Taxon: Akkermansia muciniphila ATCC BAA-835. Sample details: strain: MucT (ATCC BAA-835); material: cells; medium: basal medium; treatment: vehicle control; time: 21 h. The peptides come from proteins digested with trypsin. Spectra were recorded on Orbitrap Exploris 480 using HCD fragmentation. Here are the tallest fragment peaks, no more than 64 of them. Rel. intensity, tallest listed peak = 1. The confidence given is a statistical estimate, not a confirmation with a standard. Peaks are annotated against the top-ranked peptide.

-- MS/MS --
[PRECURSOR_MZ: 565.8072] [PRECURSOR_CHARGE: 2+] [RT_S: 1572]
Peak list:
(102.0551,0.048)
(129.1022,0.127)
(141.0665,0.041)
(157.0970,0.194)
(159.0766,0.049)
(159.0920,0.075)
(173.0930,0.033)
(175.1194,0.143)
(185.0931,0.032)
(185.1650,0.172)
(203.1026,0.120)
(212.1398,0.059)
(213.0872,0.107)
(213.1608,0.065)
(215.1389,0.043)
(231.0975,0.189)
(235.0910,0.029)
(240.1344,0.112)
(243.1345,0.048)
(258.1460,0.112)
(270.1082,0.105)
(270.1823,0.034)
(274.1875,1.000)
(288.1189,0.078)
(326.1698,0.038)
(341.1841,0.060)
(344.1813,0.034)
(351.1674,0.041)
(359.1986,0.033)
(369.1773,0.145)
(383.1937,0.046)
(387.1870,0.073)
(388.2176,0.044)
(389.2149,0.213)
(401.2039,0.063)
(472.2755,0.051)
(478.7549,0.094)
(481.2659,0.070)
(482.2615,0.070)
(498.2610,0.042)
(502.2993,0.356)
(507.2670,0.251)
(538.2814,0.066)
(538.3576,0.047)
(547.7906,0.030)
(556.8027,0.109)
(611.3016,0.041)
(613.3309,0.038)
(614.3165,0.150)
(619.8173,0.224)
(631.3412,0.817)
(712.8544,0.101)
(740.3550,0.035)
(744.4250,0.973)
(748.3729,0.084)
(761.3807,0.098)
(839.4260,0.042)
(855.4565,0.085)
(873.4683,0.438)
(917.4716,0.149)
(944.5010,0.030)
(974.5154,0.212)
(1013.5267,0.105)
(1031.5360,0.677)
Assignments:
mz,ion
175.1194,y1
274.1875,y2
389.2149,y3
502.2993,y4
631.3412,y5
744.4250,y6
873.4683,y7
974.5154,y8
1031.5360,y9
157.0970,b2
258.1460,b3
387.1870,b4
613.3309,y5-H2O
614.3165,y5-NH3
855.4565,y7-H2O
478.7549,y8-H2O(2+)
1013.5267,y9-H2O
507.2670,y9-H2O(2+)
240.1344,b3-H2O
369.1773,b4-H2O
482.2615,b5-H2O
611.3016,b6-H2O
129.1022,a2
556.8027,prec-H2O(2+)
141.0665,internal-GT-H2O
159.0766,internal-GT
203.1026,internal-TE-CO
213.0872,internal-TE-H2O
215.1389,internal-EL-CO
231.0975,internal-TE
243.1345,internal-EL
270.1082,internal-GTE-H2O
288.1189,internal-GTE
326.1698,internal-TEL-H2O
344.1813,internal-TEL
401.2039,internal-GTEL
102.0551,imm E
Candidate: VGTELEIDVR
Match probability: 99%
PTMs: none; Calculated monoisotopic mass: 1129.5979 Da; Bonds covered: 9 of 9; Protein: Aminomethyltransferase (gcvT, B2UNH2); Position in protein: 335-344; Neutral mass: 1129.600 Da